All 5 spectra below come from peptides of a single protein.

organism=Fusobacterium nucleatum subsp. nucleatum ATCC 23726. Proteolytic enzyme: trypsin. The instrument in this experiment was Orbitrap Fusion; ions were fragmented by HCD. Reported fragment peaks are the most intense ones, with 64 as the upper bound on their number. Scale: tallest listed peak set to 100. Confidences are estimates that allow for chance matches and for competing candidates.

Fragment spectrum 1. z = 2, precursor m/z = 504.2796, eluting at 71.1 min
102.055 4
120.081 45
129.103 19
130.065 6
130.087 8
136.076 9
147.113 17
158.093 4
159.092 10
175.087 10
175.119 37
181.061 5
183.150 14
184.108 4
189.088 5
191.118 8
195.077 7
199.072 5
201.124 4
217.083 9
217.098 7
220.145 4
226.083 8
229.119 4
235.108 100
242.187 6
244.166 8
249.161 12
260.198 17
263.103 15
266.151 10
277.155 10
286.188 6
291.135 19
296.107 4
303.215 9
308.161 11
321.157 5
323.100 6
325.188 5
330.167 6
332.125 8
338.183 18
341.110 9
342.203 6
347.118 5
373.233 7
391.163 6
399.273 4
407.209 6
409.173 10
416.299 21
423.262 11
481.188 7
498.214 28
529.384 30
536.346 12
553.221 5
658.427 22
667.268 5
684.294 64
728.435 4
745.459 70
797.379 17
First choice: DFSEILKR (0.99)
Fragment assignments: 175.12 is y1 | 303.22 is y2 | 416.30 is y3 | 529.38 is y4 | 658.43 is y5 | 745.46 is y6 | 373.23 is y6++ | 263.10 is b2 | 158.09 is y1-NH3 | 286.19 is y2-NH3 | 399.27 is y3-NH3 | 728.44 is y6-NH3 | 332.13 is b3-H2O | 235.11 is a2 | 189.09 is internal SE-CO | 199.07 is internal SE-H2O | 217.08 is internal SE | 242.19 is internal LK | 330.17 is internal SEI | 102.06 is imm. E | 120.08 is imm. F
Another precursor seems to contribute: NPIWC[Carbamidomethyl]YR (2+, m/z 504.74): 325.19 is b3 | 338.18 is y2 | 498.21 is y3 | 684.29 is y4 | 797.38 is y5

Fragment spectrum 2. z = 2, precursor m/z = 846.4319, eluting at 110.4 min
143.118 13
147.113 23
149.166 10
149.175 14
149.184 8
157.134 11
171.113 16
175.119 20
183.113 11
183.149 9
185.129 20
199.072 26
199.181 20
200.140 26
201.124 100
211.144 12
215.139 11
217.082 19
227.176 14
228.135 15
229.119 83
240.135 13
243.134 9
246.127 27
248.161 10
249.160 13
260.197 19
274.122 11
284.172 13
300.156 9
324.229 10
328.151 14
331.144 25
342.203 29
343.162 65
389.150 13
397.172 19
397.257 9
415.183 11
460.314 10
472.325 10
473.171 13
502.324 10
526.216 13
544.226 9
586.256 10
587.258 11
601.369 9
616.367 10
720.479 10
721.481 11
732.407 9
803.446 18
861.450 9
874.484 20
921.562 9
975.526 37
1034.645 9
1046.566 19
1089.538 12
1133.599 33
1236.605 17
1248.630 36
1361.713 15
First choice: DLNIFNNNMNEILK (0.90)
Fragment assignments: 147.11 is y1 | 260.20 is y2 | 502.32 is y4 | 616.37 is y5 | 861.45 is y7 | 1089.54 is y9 | 1236.61 is y10 | 229.12 is b2 | 343.16 is b3 | 201.12 is a2
Another precursor seems to contribute: AVC[Carbamidomethyl]LNSATAAMELALR (2+, m/z 845.93): 171.11 is b2 | 175.12 is y1 | 331.14 is b3 | 472.33 is y4 | 601.37 is y5 | 732.41 is y6 | 803.45 is y7 | 874.48 is y8 | 975.53 is y9 | 1046.57 is y10 | 1133.60 is y11

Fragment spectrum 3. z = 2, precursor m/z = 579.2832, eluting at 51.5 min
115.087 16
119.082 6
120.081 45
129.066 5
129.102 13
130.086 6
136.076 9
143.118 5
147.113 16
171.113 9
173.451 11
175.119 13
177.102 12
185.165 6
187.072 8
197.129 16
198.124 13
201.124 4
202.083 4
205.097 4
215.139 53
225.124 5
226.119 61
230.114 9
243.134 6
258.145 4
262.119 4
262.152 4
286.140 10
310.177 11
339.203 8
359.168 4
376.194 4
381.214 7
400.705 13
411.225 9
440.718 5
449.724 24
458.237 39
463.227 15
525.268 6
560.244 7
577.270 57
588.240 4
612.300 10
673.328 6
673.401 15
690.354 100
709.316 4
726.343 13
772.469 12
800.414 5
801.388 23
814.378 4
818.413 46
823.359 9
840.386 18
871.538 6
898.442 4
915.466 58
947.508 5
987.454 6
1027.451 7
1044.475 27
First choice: IGFNNSNTYK (0.99)
Fragment assignments: 147.11 is y1 | 310.18 is y2 | 411.23 is y3 | 525.27 is y4 | 612.30 is y5 | 726.34 is y6 | 840.39 is y7 | 987.45 is y8 | 1044.48 is y9 | 171.11 is b2 | 129.10 is y1-H2O | 130.09 is y1-NH3 | 709.32 is y6-NH3 | 823.36 is y7-NH3 | 1027.45 is y9-NH3 | 143.12 is a2 | 120.08 is imm. F | 136.08 is imm. Y
Another precursor seems to contribute: ELPQINSNSR (2+, m/z 579.30): 175.12 is y1 | 243.13 is b2 | 262.15 is y2 | 376.19 is y3 | 463.23 is y4 | 577.27 is y5 | 690.35 is y6 | 818.41 is y7 | 915.47 is y8

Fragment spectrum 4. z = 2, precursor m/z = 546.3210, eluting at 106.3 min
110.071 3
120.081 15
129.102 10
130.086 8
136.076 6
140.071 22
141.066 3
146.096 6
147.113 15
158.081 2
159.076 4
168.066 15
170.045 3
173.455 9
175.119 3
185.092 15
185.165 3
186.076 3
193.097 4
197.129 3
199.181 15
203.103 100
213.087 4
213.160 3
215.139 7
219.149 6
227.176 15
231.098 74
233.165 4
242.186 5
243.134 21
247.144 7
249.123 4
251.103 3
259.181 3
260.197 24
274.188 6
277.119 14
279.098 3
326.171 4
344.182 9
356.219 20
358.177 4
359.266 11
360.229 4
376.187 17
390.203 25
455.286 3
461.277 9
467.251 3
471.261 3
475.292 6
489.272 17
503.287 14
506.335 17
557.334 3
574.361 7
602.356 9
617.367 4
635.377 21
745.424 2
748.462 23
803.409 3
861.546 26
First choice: TELLEFVIK (0.99)
Fragment assignments: 147.11 is y1 | 260.20 is y2 | 359.27 is y3 | 506.34 is y4 | 635.38 is y5 | 748.46 is y6 | 861.55 is y7 | 231.10 is b2 | 344.18 is b3 | 129.10 is y1-H2O | 130.09 is y1-NH3 | 242.19 is y2-H2O | 617.37 is y5-H2O | 213.09 is b2-H2O | 326.17 is b3-H2O | 203.10 is a2 | 185.17 is internal VI-CO | 199.18 is internal LL-CO | 213.16 is internal VI | 215.14 is internal EL-CO | 219.15 is internal FV-CO | 227.18 is internal LL | 243.13 is internal EL | 247.14 is internal FV | 249.12 is internal EF-CO | 277.12 is internal EF | 356.22 is internal ELL | 358.18 is internal EFV-H2O | 360.23 is internal FVI | 376.19 is internal EFV | 390.20 is internal LEF | 489.27 is internal LEFV | 503.29 is internal LLEF | 120.08 is imm. F

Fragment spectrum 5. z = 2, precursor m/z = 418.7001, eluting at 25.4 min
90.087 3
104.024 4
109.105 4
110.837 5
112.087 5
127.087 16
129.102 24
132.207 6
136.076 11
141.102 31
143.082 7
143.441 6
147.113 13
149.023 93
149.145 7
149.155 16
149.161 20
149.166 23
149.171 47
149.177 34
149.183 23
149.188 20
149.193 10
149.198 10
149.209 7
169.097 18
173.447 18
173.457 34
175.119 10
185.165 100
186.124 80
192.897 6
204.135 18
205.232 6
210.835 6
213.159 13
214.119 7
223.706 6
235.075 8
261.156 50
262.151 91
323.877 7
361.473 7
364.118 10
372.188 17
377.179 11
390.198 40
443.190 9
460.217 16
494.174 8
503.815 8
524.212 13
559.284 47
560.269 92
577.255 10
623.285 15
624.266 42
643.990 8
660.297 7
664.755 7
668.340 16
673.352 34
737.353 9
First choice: NVVM[Oxidation]DSR (0.99)
Fragment assignments: 175.12 is y1 | 262.15 is y2 | 377.18 is y3 | 524.21 is y4 | 623.29 is y5 | 214.12 is b2 | 460.22 is b4 | 559.28 is y5-CH4SO | 443.19 is b4-NH3 | 186.12 is a2 | 112.09 is imm. R-NH3

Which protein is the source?
UDP-N-acetylmuramoyl-tripeptide--D-alanyl-D-alanine ligase (murF, D5RBB5).

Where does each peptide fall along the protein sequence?
DLNIFNNNMNEILK (68-81), DFSEILKR (179-186), NVVMDSR (205-211), TELLEFVIK (378-386), IGFNNSNTYK (406-415).

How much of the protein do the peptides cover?
8% of the protein: 48 of 613 residues.